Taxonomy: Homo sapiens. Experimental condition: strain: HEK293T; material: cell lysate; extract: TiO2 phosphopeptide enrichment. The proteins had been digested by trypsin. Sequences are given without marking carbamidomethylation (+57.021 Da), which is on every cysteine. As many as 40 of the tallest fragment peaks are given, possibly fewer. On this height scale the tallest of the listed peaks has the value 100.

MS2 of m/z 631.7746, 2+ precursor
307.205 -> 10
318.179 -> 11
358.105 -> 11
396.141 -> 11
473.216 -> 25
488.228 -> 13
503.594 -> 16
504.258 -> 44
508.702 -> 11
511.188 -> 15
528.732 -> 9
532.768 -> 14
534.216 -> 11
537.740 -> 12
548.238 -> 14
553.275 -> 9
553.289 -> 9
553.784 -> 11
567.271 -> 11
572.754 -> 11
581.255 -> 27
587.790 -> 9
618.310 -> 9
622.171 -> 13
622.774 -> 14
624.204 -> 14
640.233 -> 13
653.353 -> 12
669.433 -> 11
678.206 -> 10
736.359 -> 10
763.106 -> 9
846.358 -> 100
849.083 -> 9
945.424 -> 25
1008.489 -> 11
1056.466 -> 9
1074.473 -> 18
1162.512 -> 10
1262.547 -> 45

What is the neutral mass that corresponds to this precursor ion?
1261.535 Da, where the mass equals 2 times (m/z − 1.00728).

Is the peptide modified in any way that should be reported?
Yes, the peptide bears phosphorylation on Y5.

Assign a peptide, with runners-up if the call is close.
TSEVY[Phospho]VWGGGK
Certainty: confident, 99%
Also possible: none found

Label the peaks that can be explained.
846.358 = y7, 1262.547 = prec, 504.258 = y5, 581.255 = y10²⁺, 945.424 = y8, 473.216 = y8²⁺, 1074.473 = y9, 622.774 = prec-H2O²⁺, 537.740 = y9²⁺, 318.179 = y4, 1056.466 = y9-H2O, 528.732 = y9-H2O²⁺